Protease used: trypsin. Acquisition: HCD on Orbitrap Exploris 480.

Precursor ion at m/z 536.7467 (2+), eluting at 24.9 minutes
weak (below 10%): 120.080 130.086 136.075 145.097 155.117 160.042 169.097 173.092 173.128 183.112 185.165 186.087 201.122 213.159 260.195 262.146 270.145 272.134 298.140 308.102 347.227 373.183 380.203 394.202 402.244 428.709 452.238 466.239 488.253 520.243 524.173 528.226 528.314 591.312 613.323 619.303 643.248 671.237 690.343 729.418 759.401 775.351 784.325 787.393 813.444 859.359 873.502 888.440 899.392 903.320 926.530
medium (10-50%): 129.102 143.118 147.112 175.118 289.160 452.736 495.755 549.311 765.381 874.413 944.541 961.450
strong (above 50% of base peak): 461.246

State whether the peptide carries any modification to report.
Yes. To be listed: trioxidation on C1.

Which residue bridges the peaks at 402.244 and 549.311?
With a residue mass of 147.068, phenylalanine (F) matches the gap of 147.067.

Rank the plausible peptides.
1. C(triox)RTDFLNR: probable, 90%

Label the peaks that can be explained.
F immonium 120.080, y1 175.118, y2-17 272.134, y2 289.160, b2 308.102, RTD internal 373.183, y3 402.244, y7-18^2 452.238, y7-17^2 452.736, y7^2 461.246, b4 524.173, precursor-17^2 528.226, y4 549.311, a5 643.248, b5 671.237, y6 765.381, b6 784.325

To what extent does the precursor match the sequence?
The calculated value is m/z 536.7456, and the resulting error is +2.0 ppm.

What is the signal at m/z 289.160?
m/z 289.160 corresponds to y2, i.e. the last 2 residues (NR), charge 1+.

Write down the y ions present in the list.
y1, y2, y3, y4, y6 and y7.